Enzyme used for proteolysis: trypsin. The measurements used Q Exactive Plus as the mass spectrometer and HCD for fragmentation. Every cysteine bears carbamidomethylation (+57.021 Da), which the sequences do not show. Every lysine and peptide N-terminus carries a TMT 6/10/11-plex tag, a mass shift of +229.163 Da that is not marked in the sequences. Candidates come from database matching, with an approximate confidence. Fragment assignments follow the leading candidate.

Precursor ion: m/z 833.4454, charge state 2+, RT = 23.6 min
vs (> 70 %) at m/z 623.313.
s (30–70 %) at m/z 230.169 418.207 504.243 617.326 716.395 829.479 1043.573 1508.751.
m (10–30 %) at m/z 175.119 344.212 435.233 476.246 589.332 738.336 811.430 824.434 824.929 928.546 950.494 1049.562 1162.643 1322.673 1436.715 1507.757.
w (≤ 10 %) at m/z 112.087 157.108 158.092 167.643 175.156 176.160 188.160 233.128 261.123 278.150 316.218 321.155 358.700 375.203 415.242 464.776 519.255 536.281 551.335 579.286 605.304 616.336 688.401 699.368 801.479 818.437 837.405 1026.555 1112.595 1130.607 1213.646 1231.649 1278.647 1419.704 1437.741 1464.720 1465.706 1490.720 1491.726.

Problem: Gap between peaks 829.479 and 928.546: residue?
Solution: That is a gap of 99.067, so it matches valine (V) (residue mass 99.068).

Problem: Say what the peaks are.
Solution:
175.12  y(1)+
435.23  y(3)+
536.28  y(4)+
623.31  y(5)+
738.34  y(6)+
837.41  y(7)+
950.49  y(8)+
1049.56  y(9)+
1162.64  y(10)+
1322.67  y(11)+
344.21  b(1)+
504.24  b(2)+
617.33  b(3)+
716.40  b(4)+
829.48  b(5)+
928.55  b(6)+
1043.57  b(7)+
1130.61  b(8)+
1231.65  b(9)+
157.11  y(1)-H2O+
158.09  y(1)-NH3+
321.16  y(2)-NH3+
418.21  y(3)-NH3+
519.26  y(4)-NH3+
605.30  y(5)-H2O+
699.37  b(4)-NH3+
1026.56  b(7)-NH3+
1112.60  b(8)-H2O+
1213.65  b(9)-H2O+
316.22  a(1)+
476.25  a(2)+
589.33  a(3)+
688.40  a(4)+
801.48  a(5)+
824.43  prec-H2O++
824.93  prec-NH3++
233.13  internal PY-CO
261.12  internal PY
112.09  imm(R-NH3)
230.17  tag ion

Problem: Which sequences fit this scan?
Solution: {"NCIVLVDSTPYR": "99%"}

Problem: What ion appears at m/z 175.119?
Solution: m/z 175.119 corresponds to y(1)+, i.e. the last residue (R), charge 1+.

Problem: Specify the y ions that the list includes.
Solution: y1, y3, y4, y5, y6, y7, y8, y9, y10 and y11.

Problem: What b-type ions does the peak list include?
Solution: b1, b2, b3, b4, b5, b6, b7, b8 and b9.

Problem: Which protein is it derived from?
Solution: 40S ribosomal protein S8 (RPS8, A0A8V1A8R2), residues 158 to 169 (other genes whose proteins hold it: 1).